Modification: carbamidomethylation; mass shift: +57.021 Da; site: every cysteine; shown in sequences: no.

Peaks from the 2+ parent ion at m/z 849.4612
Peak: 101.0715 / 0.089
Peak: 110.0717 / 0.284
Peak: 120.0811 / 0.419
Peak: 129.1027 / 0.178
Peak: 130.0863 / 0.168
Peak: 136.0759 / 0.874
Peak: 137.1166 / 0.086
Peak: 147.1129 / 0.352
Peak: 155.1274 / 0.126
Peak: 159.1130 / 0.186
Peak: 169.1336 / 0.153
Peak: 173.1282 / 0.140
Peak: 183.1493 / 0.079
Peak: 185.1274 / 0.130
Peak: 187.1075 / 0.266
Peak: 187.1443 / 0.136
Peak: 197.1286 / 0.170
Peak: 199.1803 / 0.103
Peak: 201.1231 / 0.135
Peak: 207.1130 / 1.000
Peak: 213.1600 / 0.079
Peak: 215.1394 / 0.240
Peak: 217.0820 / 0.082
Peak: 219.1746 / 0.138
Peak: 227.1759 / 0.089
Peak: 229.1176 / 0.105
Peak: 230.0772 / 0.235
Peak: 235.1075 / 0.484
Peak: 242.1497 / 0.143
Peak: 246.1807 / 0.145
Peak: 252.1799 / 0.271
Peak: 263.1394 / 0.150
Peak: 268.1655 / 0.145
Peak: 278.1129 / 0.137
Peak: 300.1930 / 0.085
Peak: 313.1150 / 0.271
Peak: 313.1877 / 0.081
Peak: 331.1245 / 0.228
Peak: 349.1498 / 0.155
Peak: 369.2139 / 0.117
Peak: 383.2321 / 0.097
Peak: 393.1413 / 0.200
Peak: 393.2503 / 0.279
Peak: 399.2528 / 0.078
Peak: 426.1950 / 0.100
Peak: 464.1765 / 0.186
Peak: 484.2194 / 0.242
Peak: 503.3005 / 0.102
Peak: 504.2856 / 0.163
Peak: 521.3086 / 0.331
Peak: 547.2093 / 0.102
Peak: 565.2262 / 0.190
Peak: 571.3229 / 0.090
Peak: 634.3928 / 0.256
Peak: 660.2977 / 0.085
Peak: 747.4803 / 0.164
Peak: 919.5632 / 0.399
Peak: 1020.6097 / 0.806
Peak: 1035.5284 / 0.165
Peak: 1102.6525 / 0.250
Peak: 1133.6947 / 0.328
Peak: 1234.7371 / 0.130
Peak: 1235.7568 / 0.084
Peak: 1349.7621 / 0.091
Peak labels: 147.1129 (y1 +K), 246.1807 (y2 +V), 393.2503 (y3 +F), 521.3086 (y4 +Q), 634.3928 (y5 +I), 747.4803 (y6 +L), 919.5632 (y8 +AT), 1020.6097 (y9 +T), 1133.6947 (y10 +L), 1234.7371 (y11 +T), 1349.7621 (y12 +D), 235.1075 (b2 +AY), 349.1498 (b3 +N), 464.1765 (b4 +D), 565.2262 (b5 +T), 129.1027 (y1-H2O), 130.0863 (y1-NH3), 503.3005 (y4-H2O), 504.2856 (y4-NH3), 547.2093 (b5-H2O), 660.2977 (b6-H2O), 207.1130 (a2), 187.1443 (int(TL-CO)), 197.1286 (int(TL-H2O)), 199.1803 (int(LI-CO)), 215.1394 (int(TL)), 217.0820 (int(DT)), 227.1759 (int(LI)), 230.0772 (int(ND)), 242.1497 (int(IQ)), 278.1129 (int(YN)), 313.1150 (int(NDT-H2O)), 331.1245 (int(NDT)), 393.1413 (int(YND)), 101.0715 (Q immonium), 120.0811 (F immonium), 136.0759 (Y immonium)
Possible sequences:
* AYNDTLTATLIQFVK, firm
Mods: none
Molecular formula: C78H124N18O24
Calculated mass: 1696.9036 Da
Error: +2.5 ppm
Intensity explained: 71%
Protein: TRPM8 channel-associated factor 2 (TCAF2, A6NFQ2)
Protein's organism: Homo sapiens
Measured neutral mass: 1696.908 Da

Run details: Taxon: Homo sapiens. Experimental condition: material: formalin-fixed paraffin-embedded tumor tissue; clinical group: diffuse large B-cell lymphoma; mixed: patient tumor and super-SILAC cell line standard; extract: tryptic peptides, strong anion exchange fractionation. The method of fragmentation was HCD.